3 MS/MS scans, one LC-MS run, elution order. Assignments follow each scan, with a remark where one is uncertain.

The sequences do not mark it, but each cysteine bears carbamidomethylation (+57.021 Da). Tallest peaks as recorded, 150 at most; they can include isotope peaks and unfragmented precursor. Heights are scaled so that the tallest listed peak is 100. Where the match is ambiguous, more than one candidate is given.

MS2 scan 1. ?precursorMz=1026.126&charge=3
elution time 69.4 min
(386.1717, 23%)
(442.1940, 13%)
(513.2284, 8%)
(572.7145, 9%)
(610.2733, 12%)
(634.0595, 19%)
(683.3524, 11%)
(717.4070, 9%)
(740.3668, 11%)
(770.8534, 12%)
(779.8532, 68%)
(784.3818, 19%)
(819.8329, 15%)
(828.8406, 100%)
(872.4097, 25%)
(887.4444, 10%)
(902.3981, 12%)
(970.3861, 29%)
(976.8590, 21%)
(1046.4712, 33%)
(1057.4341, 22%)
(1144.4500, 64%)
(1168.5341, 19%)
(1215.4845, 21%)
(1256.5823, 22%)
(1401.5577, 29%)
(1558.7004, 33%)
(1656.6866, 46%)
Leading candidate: QAWM(ox)GPICQLAFPGTGEASSGSTDAQS(ph)PK isolated at M+1
Chance of being right: 0.50
Alternatives: QAWM(ox)GPICQLAFPGTGEASSGS(ph)TDAQSPK isolated at M+1 (0.05); something else (0.45)
Positional isomers that this scan does not fully resolve.
Peak labels for the first candidate:
442.1940	internal-PGTGE
513.2284	internal-PGTGEA
683.3524	internal-PICQLA
779.8532	y17-98^2+
819.8329	y17-18^2+
828.8406	y17^2+
872.4097	y9-98
970.3861	y9
1046.4712	y11-98
1057.4341	y10
1144.4500	y11
1215.4845	y12
1401.5577	y14
1558.7004	y17-98
1656.6866	y17

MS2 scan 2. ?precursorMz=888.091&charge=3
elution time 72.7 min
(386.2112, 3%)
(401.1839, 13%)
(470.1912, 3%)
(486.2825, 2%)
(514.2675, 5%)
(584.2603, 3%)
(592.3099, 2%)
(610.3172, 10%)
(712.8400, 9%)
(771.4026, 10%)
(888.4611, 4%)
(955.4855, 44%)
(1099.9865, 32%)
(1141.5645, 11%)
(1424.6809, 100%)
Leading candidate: SM(ox)SLIPTS(ph)PQVPGEWPSPEELGAR isolated at M+1
Chance of being right: 0.25
Alternatives: S(ph)M(ox)SLIPTSPQVPGEWPSPEELGAR isolated at M+1 (0.10); SM(ox)S(ph)LIPTSPQVPGEWPSPEELGAR isolated at M+1 (0.10); SM(ox)SLIPT(ph)SPQVPGEWPSPEELGAR isolated at M+1 (0.05); something else (0.50)
Positional isomers that this scan does not fully resolve.
Peak labels for the first candidate:
712.8400	y13^2+
771.4026	y7
955.4855	y9
1141.5645	y10
1424.6809	y13

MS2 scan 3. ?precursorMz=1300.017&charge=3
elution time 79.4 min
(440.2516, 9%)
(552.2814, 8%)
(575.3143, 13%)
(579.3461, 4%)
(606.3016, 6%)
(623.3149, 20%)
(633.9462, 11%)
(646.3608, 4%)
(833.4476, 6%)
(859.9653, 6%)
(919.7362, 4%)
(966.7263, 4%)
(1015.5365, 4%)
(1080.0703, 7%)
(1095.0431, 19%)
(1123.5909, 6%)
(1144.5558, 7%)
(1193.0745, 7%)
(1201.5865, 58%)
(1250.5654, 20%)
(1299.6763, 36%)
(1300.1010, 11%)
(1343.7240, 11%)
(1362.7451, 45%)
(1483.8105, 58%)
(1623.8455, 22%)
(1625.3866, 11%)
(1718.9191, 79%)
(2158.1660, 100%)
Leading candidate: NS(ph)PTGLAPLPALSPAALSPAALSPASTPHLANLAAPSFPK isolated at M+2
Chance of being right: 0.35
Alternatives: NSPTGLAPLPALSPAALS(ph)PAALSPASTPHLANLAAPSFPK isolated at M+2 (0.10); NSPTGLAPLPALS(ph)PAALSPAALSPASTPHLANLAAPSFPK isolated at M+2 (0.10); NSPT(ph)GLAPLPALSPAALSPAALSPASTPHLANLAAPSFPK isolated at M+2 (0.05); something else (0.40)
Positional isomers that this scan does not fully resolve.
Peak labels for the first candidate:
440.2516	internal-PTGLA
552.2814	b6-98
575.3143	y5
579.3461	internal-PLPALS
623.3149	b7-98
646.3608	y6
833.4476	b9-98
859.9653	y17^2+
1015.5365	y10
1362.7451	y13
1718.9191	y17
2158.1660	y22

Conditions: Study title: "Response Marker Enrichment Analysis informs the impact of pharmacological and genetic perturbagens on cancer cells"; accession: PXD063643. The specimen is from Homo sapiens. Sample conditions: strain: MV4-11; material: acute myeloid leukaemia cell line cells; health: acute myeloid leukaemia; extract: phosphopeptide enrichment (TiO2). Protein cleavage by trypsin. MS instrument: Q Exactive.